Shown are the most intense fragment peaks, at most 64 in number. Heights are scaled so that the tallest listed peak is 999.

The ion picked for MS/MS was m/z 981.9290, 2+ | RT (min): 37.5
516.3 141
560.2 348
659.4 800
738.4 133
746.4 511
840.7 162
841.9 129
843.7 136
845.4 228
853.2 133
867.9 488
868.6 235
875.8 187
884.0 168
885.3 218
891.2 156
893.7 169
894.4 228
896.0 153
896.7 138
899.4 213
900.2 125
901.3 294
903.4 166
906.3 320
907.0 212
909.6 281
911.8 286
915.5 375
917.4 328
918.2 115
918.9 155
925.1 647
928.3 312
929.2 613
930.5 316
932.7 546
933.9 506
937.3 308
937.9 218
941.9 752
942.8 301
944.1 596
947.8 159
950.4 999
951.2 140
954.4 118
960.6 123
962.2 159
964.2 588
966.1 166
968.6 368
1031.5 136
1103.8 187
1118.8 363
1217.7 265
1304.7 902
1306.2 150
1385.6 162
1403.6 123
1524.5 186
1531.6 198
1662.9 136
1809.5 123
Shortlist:
- (tmt)-AGGEDGEGEGEGEGAEQR (prob. 90%)
Calculated monoisotopic mass: 1961.8402 Da
Error: +1.7 ppm
Share of listed intensity explained: 26%
Neutral mass: 1961.843 Da
Order not fixed by the main ion series: G2-D5, G6-E7, G8-E9, G10-E11, G12-E13, G14-R18
Matched peaks:
a4 516.3
y5 or y11++ 560.2
b5 659.4
y7 746.4
b7 845.4
y9 932.7
b9 1031.5
y11 1118.8
b11 1217.7
y13 1304.7
b13-H2O 1385.6
b13 1403.6
b15 or y15-NH3 1531.6
y17 1662.9

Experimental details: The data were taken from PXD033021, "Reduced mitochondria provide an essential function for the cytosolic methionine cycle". Biological source: Paratrimastix pyriformis. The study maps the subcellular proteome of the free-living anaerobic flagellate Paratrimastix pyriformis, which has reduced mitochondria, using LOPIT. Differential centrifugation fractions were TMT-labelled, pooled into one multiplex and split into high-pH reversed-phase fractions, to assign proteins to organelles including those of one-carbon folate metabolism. The digest was prepared with trypsin. Mass spectrometer: Orbitrap Fusion. Fragmentation method: CID. The fragment scans are low resolution (about ±0.5 m/z).